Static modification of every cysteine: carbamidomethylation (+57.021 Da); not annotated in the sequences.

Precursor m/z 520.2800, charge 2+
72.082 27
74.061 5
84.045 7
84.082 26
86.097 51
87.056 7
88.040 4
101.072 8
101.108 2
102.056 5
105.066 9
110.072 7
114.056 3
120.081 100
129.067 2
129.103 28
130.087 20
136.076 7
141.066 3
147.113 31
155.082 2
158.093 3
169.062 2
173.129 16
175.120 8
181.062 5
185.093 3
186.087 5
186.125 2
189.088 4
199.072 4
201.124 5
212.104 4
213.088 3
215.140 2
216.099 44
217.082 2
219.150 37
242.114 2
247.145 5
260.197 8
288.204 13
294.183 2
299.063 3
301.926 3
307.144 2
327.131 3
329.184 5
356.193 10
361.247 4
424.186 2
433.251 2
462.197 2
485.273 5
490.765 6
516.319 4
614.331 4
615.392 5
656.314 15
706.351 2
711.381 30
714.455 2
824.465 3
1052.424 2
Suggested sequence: SQLPGPGDLR (confidence 99%)
Molecular formula: C44H74N14O15; Theoretical neutral mass: 1038.5458 Da; Precursor mass error: -0.3 ppm; Intensity explained: 31%; Backbone bonds with an ion: 5 of 9; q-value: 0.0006; From protein: RUN and FYVE domain-containing protein 1 (RUFY1, Q96T51); Protein's organism: Homo sapiens; Order taken from the database: S1-Q2, G5-D8
Assigned peaks: 175.120: y1 | 288.204: y2 | 614.331: y6 | 711.381: y7 | 356.193: y7++ | 824.465: y8 | 216.099: b2 | 329.184: b3 | 158.093: y1-NH3 | 199.072: b2-NH3 | 212.104: int GPG | 327.131: int GPGD | 424.186: int PGPGD | 84.045: Imm-Q-NH3 | 86.097: Imm-L/I | 88.040: Imm-D | 101.072: Imm-Q

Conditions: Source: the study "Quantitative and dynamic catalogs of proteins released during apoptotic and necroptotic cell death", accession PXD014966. The sample analysed here came from Homo sapiens. Sample conditions: time: 1 h; method: label-free. The proteins underwent trypsin digestion. Note that fragmentation was by HCD.